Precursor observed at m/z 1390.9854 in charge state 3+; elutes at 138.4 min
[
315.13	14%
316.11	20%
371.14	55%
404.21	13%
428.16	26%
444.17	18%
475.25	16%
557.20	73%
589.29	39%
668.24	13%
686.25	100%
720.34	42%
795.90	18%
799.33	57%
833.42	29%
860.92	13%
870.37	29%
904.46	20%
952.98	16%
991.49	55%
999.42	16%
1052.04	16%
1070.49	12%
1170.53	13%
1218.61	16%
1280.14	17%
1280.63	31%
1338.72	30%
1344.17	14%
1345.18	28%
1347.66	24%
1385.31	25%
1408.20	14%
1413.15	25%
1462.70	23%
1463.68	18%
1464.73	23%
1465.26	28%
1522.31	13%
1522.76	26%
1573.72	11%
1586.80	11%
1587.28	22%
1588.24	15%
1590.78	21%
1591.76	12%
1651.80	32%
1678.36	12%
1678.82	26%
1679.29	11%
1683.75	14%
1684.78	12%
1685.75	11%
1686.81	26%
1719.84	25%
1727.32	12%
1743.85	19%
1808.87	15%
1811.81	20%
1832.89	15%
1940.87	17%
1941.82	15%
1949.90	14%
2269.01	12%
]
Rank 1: [Gln->pyro-Glu]-QMQGEEIAEEDLQKAQEQAQAIEKDENISALMNAEQK
Match confidence: near certain
Competing matches: none close
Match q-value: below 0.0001 | Protein: UPF0342 protein SAV1845 (SAV1845, Q99T33) | Protein positions: 56-92 | Organism: Staphylococcus aureus
Fragment matches:
315.13: int(QGE)
316.11: int(GEE)
371.14: b3
404.21: y3
428.16: b4
444.17: int(QGEE)
475.25: y4
557.20: b5
589.29: y5
668.24: b6-H2O
686.25: b6
720.34: y6
795.90: y14(2+)
799.33: b7
833.42: y7
870.37: b8
904.46: y8
991.49: y9
999.42: b9
1052.04: y19(2+)
1070.49: b19(2+)
1218.61: y11
1280.14: y23(2+)
1280.63: y23(2+) 13C
1344.17: y24(2+)
1347.66: y12
1385.31: p-NH3(3+)
1408.20: y25(2+)
1462.70: y13
1464.73: y26(2+)
1586.80: y28(2+)
1590.78: y14
1683.75: b15
1686.81: y30(2+)
1719.84: y15
1811.81: b16
1832.89: y16
1940.87: b17

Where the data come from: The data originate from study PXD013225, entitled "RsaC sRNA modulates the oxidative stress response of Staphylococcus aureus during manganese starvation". The biological material was derived from Staphylococcus aureus. Sample details: material: cytoplasmic proteins; method: label-free nanoLC-MS/MS. Digestion protease: trypsin.